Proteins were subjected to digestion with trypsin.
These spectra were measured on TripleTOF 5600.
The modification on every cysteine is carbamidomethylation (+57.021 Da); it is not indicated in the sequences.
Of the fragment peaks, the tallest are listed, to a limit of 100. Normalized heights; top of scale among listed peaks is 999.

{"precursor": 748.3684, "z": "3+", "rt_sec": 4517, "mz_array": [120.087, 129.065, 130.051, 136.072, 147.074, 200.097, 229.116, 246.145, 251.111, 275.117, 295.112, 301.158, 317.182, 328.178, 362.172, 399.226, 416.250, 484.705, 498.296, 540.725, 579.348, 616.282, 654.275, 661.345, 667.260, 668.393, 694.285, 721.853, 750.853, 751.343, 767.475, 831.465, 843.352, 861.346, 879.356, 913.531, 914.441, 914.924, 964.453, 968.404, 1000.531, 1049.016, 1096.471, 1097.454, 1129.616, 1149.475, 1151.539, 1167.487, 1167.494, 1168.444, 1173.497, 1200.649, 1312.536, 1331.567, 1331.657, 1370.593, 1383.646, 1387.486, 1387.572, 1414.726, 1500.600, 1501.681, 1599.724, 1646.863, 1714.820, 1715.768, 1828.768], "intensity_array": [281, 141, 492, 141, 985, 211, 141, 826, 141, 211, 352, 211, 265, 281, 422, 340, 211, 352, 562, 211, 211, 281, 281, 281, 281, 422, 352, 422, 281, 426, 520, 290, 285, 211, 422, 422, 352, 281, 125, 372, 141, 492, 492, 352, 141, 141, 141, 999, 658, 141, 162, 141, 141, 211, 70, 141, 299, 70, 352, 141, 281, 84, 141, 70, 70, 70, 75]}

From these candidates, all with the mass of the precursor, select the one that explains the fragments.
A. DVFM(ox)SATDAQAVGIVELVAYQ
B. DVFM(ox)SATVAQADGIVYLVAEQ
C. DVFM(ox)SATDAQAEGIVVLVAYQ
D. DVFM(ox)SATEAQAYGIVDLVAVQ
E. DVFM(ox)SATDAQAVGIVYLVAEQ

DVFM(ox)SATEAQAYGIVDLVAVQ (D). b and y ions matched to peaks: 2 for A, 2 for B, 2 for C, 11 for D and 2 for E.

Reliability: 0.99
Assignments: [(147.074, "y1+"), (246.145, "y2+"), (1167.494, "b11+"), (130.051, "y1-NH3+"), (1096.471, "b10+"), (362.172, "b3+"), (879.356, "b8-H2O+"), (913.531, "y9+"), (968.404, "b9+"), (1387.572, "b13+"), (399.226, "y4-NH3+"), (317.182, "y3+"), (416.250, "y4+"), (129.065, "y1-H2O+"), (229.116, "y2-NH3+"), (1129.616, "y11-H2O+"), (1149.475, "b11-H2O+"), (1312.536, "b12-H2O+"), (1599.724, "b15+")]